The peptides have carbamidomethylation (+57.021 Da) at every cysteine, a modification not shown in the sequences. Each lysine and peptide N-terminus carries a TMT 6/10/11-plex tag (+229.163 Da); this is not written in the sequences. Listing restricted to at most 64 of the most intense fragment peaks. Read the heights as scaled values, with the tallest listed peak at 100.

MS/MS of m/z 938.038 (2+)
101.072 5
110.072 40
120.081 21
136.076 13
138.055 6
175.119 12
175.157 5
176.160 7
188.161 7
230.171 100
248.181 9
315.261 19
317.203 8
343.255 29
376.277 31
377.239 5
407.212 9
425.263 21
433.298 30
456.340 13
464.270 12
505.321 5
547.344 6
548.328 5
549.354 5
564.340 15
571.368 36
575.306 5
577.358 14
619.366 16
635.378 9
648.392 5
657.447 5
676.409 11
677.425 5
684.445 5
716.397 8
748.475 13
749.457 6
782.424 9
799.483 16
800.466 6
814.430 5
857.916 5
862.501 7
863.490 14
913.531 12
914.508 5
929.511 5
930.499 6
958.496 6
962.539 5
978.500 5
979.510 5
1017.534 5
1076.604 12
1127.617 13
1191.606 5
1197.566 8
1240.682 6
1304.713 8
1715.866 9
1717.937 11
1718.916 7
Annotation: 376.277: y1 +K | 433.298: y2 +G | 564.340: y3 +M | 635.378: y4 +A | 863.490: y6 +DL | 1076.604: y8 +NV | 1304.713: y10 +ID | 343.255: b1 +I | 456.340: b2 +L | 571.368: b3 +D | 684.445: b4 +I | 799.483: b5 +D | 913.531: b6 +N | 1127.617: b8 +VD | 315.261: a1 | 230.171: whole tag
Leading candidate: ILDIDNVDLAMGK (0.99)
Mods: only the fixed ones
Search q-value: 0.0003
Protein's organism: Homo sapiens
Precursor neutral mass: 1874.061 Da

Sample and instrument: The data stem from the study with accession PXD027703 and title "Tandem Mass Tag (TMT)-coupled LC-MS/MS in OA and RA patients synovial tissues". Organism of origin: Homo sapiens. Recorded for this sample: run type: fraction series; material: synovial tissue; mixed groups: rheumatoid arthritis pools and osteoarthritis pools; extract: high pH reversed-phase peptide fraction. For digestion, trypsin was used. The instrument was Q Exactive, and the fragmentation method was HCD.